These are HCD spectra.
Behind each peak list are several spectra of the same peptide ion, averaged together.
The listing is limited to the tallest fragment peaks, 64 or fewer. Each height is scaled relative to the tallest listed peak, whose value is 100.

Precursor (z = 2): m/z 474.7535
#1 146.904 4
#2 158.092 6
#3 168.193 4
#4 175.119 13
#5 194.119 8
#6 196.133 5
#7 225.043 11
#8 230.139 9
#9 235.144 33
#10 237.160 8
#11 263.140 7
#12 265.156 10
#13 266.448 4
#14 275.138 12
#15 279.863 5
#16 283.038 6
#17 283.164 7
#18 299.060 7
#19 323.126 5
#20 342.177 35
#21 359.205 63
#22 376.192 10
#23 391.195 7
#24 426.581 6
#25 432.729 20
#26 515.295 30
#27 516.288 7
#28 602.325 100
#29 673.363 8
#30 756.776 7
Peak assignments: 175.119 (y1); 359.205 (y3); 515.295 (y5); 602.325 (y6); 673.363 (y7); 158.092 (y1-NH3); 342.177 (y3-NH3)
Proposed peptide: L[Hex]ASGVPSR (99%)
Mods: a hexose on L1
Molecular formula: C39H69N11O16
Share of listed intensity explained: 56%
Bonds covered: 5 of 7
Residues whose order the peaks leave open: G4-V5, P6-S7